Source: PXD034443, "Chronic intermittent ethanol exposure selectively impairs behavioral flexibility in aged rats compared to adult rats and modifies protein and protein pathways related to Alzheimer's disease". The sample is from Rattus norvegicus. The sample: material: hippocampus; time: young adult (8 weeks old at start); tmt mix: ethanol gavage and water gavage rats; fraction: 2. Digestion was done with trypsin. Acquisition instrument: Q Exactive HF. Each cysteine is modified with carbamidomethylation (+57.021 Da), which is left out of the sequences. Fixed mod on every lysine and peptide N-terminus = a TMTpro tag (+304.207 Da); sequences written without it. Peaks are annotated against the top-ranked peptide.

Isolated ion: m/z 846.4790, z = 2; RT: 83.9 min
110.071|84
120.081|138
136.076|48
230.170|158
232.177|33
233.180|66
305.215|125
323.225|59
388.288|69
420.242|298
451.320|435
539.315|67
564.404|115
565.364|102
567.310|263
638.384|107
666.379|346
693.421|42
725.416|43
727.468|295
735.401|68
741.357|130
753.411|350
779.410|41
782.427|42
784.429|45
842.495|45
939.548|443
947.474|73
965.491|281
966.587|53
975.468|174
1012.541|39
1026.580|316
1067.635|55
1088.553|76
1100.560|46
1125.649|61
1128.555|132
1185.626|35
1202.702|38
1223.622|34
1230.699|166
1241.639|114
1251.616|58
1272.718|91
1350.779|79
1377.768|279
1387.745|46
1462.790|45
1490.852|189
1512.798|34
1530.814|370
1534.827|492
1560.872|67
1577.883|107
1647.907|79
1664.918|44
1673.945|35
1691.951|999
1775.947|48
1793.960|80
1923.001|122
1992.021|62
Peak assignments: 1691.951 [precursor], 939.548 [y5], 451.320 [y1], 753.411 [b4], 666.379 [b3], 1026.580 [y6], 420.242 [b1], 727.468 [y3], 965.491 [b6], 567.310 [b2], 120.081 [F immonium], 1128.555 [b7], 305.215 [whole tag], 564.404 [y2], 1241.639 [b8], 638.384 [a3], 1272.718 [y8], 947.474 [b6-H2O], 735.401 [b4-H2O], 539.315 [a2], 1125.649 [y7], 136.076 [Y immonium], 1100.560 [a7], 842.495 [y4], 725.416 [a4], 1223.622 [b8-H2O]
Match: DFVSPDYLK, 0.99
Molecular formula: C67[13C]14H124N12[15N]4O22; Calculated mass: 1690.9427 Da; Precursor mass error: +0.4 ppm; Matched intensity: 59%; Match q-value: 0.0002; Protein: Glycerophosphodiester phosphodiesterase 1 (Gde1, Q9JL55); Protein positions: 279-287; Observed mass: 1690.943 Da; Residues the ladder does not order: none